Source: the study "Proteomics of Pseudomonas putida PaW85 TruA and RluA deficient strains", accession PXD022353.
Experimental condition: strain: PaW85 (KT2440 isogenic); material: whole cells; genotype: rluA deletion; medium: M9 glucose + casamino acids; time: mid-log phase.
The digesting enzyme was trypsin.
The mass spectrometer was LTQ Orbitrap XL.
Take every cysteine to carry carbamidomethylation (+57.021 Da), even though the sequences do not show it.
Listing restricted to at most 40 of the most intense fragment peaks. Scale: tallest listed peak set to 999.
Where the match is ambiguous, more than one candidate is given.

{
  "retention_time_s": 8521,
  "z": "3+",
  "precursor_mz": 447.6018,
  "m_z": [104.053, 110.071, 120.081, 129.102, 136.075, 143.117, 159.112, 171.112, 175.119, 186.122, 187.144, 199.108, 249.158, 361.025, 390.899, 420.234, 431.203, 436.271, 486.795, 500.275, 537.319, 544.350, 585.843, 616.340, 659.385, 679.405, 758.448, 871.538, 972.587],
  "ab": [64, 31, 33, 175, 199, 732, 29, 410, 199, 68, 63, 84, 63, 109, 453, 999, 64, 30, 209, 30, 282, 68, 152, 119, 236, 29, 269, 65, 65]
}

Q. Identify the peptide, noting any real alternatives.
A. GLPTTLVDQLKR
Confidence in the match: confident

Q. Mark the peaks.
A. 143.117 -> a2 | 171.112 -> b2 | 175.119 -> y1 | 199.108 -> internal PT | 390.899 -> y10+++ | 436.271 -> y7++ | 486.795 -> y8++ | 537.319 -> y9++ | 544.350 -> y4 | 585.843 -> y10++ | 659.385 -> y5 | 758.448 -> y6 | 871.538 -> y7 | 972.587 -> y8